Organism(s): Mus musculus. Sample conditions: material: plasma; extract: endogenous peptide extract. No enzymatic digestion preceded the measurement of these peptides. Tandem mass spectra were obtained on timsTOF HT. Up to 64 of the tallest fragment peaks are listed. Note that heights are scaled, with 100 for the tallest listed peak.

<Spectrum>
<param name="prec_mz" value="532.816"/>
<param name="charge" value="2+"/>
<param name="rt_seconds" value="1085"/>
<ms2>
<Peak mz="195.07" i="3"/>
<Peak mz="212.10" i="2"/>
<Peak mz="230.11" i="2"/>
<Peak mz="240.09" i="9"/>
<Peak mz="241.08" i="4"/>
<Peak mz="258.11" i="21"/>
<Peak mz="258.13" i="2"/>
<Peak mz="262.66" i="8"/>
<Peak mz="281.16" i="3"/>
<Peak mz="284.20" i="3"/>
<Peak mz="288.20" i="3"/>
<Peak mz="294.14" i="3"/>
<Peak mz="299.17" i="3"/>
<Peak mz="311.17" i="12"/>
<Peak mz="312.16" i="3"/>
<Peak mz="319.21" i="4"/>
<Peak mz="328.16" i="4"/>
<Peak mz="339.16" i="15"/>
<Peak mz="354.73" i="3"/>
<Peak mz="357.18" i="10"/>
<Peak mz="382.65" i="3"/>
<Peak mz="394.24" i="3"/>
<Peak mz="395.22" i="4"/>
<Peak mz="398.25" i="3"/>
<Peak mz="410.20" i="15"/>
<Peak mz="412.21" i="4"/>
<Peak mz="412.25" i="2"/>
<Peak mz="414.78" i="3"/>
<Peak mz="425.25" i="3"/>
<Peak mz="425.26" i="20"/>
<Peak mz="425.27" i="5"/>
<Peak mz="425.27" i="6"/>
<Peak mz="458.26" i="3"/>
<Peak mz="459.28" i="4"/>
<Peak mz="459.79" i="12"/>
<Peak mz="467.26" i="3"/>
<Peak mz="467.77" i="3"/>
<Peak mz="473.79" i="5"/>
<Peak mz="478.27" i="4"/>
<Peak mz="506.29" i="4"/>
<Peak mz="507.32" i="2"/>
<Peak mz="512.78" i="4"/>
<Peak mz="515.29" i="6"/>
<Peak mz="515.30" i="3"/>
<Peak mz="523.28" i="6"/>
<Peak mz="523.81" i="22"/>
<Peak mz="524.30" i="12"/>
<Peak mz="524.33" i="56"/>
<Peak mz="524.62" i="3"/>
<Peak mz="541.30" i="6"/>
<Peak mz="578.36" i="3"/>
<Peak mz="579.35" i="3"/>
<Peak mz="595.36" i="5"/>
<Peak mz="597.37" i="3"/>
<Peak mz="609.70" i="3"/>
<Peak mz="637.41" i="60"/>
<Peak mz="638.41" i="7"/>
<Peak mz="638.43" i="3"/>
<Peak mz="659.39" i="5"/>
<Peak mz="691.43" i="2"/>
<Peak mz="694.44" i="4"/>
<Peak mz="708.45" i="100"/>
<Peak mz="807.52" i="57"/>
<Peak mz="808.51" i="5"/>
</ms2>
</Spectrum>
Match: EQVALVHRL (confidence 0.99)
Mods: none
Monoisotopic mass: 1063.6138 Da
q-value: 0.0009
Source protein: Ribosome biogenesis protein BOP1 (Bop1, P97452)
Taxon: Mus musculus
Observed mass: 1063.617 Da
Fragment assignments: 230.11 is a(2), 240.09 is b(2)-H2O, 241.08 is b(2)-NH3, 258.11 is b(2), 262.66 is y(4)^2+, 284.20 is int VAL, 288.20 is y(2), 299.17 is int QVA, 319.21 is y(5)^2+, 339.16 is b(3)-H2O, 354.73 is y(6)^2+, 357.18 is b(3), 410.20 is b(4)-H2O, 412.25 is int QVAL, 425.26 is y(3), 458.26 is b(8)-H2O^2+, 459.79 is y(8)-NH3^2+, 467.26 is b(8)^2+, 523.28 is b(5)-H2O, 523.81 is prec-H2O^2+, 524.30 is prec-NH3^2+, 524.33 is y(4), 541.30 is b(5), 637.41 is y(5), 691.43 is y(6)-NH3, 708.45 is y(6), 807.52 is y(7)